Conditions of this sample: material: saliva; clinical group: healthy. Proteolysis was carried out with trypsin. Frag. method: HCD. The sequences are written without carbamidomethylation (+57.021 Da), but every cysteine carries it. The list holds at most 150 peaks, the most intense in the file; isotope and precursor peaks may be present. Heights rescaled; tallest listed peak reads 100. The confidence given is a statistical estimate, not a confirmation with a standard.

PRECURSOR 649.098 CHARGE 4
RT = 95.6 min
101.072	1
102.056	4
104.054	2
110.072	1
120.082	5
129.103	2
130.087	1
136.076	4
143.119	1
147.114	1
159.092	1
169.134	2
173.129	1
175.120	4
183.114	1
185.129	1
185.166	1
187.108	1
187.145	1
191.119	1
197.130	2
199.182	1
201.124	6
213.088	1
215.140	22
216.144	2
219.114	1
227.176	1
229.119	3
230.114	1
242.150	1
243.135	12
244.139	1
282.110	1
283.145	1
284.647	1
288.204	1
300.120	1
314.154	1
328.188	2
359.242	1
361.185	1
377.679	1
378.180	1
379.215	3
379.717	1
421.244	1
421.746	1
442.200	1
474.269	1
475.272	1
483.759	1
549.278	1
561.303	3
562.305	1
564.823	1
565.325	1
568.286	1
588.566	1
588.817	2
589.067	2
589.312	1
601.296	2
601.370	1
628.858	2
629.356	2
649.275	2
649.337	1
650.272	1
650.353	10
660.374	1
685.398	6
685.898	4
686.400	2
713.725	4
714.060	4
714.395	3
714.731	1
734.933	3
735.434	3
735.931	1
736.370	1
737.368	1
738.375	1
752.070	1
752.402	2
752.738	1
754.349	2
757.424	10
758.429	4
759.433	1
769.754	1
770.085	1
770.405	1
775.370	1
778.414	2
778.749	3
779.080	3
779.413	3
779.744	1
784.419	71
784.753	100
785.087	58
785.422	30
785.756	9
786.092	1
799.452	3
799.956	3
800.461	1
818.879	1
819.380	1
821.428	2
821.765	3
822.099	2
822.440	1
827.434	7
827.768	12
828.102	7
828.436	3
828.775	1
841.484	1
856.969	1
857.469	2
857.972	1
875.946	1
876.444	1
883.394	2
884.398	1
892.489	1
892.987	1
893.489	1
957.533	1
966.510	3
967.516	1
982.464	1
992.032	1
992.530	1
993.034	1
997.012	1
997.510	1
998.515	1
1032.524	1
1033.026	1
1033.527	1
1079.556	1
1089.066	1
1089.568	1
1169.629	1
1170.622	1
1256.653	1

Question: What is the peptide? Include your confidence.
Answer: IEPDRAQADEVLQLREELEALR
Chance of being right: 99%

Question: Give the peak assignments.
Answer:
m/z 784.753: y20 3+ isotope
m/z 784.419: y20 3+
m/z 785.087: y20 3+ 2nd isotope
m/z 785.422: y20 3+ 3rd isotope
m/z 215.140: a2
m/z 243.135: b2
m/z 827.768: y21 3+ isotope
m/z 828.102: y21 3+ 2nd isotope
m/z 827.434: y21 3+
m/z 201.124: int(EV-CO)
m/z 685.398: y11 2+
m/z 175.120: y1
m/z 713.725: y18 3+
m/z 685.898: y11 2+ isotope
m/z 714.060: y18 3+ isotope
m/z 102.056: immonium E
m/z 714.395: y18 3+ 2nd isotope
m/z 229.119: int(EV)
m/z 828.436: y21 3+ 3rd isotope
m/z 799.452: y13 2+
m/z 799.956: y13 2+ isotope
m/z 734.933: y12 2+
m/z 735.434: y12 2+ isotope
m/z 628.858: y10 2+
m/z 216.144: a2 isotope
m/z 629.356: y10 2+ isotope
m/z 857.469: y14 2+ isotope
m/z 686.400: y11 2+ 2nd isotope
m/z 752.402: y19 3+ isotope
m/z 589.067: y20 4+ 2nd isotope
m/z 588.817: y20 4+ isotope
m/z 714.731: y18 3+ 3rd isotope
m/z 359.242: y3
m/z 244.139: b2 isotope
m/z 997.012: b17 2+
m/z 997.510: b17 2+ isotope
m/z 892.489: y15 2+
m/z 856.969: y14 2+
m/z 242.150: int(LQ)
m/z 892.987: y15 2+ isotope
m/z 101.072: immonium Q
m/z 857.972: y14 2+ 2nd isotope
m/z 752.070: y19 3+
m/z 564.823: y9 2+
m/z 213.088: int(PD)
m/z 735.931: y12 2+ 2nd isotope
m/z 800.461: y13 2+ 2nd isotope
m/z 992.530: y17 2+ isotope
m/z 992.032: y17 2+
m/z 588.566: y20 4+
m/z 288.204: y2
m/z 752.738: y19 3+ 2nd isotope
m/z 568.286: int(PDRAQ)
m/z 893.489: y15 2+ 2nd isotope
m/z 185.129: int(AL)
m/z 601.370: y5
m/z 993.034: y17 2+ 2nd isotope
m/z 565.325: y9 2+ isotope